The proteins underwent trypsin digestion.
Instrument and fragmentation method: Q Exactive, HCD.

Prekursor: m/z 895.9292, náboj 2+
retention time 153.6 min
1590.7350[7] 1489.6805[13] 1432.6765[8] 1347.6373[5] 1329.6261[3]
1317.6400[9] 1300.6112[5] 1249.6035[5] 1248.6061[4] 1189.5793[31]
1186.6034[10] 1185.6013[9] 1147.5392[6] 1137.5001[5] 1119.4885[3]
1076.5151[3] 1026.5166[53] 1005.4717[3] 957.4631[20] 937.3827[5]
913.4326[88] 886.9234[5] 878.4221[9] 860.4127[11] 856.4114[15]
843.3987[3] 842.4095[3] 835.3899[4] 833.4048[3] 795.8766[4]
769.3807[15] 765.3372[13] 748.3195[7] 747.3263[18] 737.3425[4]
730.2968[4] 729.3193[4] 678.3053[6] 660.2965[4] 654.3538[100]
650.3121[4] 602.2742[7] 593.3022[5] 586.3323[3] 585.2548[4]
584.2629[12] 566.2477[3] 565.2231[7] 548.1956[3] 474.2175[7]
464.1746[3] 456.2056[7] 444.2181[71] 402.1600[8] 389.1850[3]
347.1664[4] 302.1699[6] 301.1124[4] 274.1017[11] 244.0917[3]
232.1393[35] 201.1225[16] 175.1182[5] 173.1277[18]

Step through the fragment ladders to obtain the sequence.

Neutral precursor mass: 1789.844 Da, from m/z 895.9292 at charge 2+.

For the y series, read from the C-terminus and start from water plus a proton (19.018):
y1 175.1182: +156.1004 = R
y2 232.1393: +57.0211 = G
y3 347.1664: +115.0271 = D
y4 444.2181: +97.0517 = P
y6 654.3538: +210.1357 = a gap that could be L/I + P
y7 769.3807: +115.0269 = D
y8 856.4114: +87.0307 = S
y9 913.4326: +57.0212 = G
y10 1026.5166: +113.0840 = L/I
y11 1189.5793: +163.0627 = Y
y12 1317.6400: +128.0607 = Q
y13 1432.6765: +115.0365 = D
y14 1489.6805: +57.0040 = G
y15 1590.7350: +101.0545 = T
From the end of the y ladder to the whole peptide (MH+): 200.12 = a gap that could be L/I + S, or T + V

b series, N-terminal end first, starting from the mass of a proton (1.007):
b2 201.1225: +200.1152 = a gap that could be L/I + S, or T + V
b3 302.1699: +101.0474 = T
b5 474.2175: +172.0476 = a gap that could be D + G
b6 602.2742: +128.0567 = Q
b7 765.3372: +163.0630 = Y
b8 878.4221: +113.0849 = L/I
b? 1137.5001: +259.0780 = a stretch that the mass alone does not identify
b? 1347.6373: +210.1372 = a gap that could be L/I + P

Sequence with mass gaps: [gap 200.1152]TGDQYLGSD[gap 210.1372]PDGR. Any L could be I.

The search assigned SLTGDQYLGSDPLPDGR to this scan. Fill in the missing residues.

200.1152: SL, 200.116 by calculation
210.1372: PL, 210.137 by calculation
Calculated mass 1789.848 Da; observed 1789.844 Da.

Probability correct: 0.99
Peak assignments:
y6 654.35
y9 913.43
y4 444.22
y10 1026.52
y2 232.14
y11 1189.58
b7-H2O 747.33
a2 173.13
b2 201.12
y7 769.38
y8 856.41
y14 1489.68
b7 765.34
b6-H2O 584.26
internal-TGD 274.10
b8-H2O 860.41
y12 1317.64
b8 878.42
internal-TGDQ 402.16
y13 1432.68
b5 474.22
b5-H2O 456.21
y15 1590.74
b6 602.27
b3 302.17
prec-H2O++ 886.92
y12-NH3 1300.61
y1 175.12
b11 1137.50
b13 1347.64
y3 347.17
y12-H2O++ 650.31
b6-NH3 585.25
internal-GDQ 301.11
a7 737.34
y15++ 795.88
internal-GDQY 464.17
y16-H2O++ 843.40
b11-H2O 1119.49
b13-H2O 1329.63
internal-DQ 244.09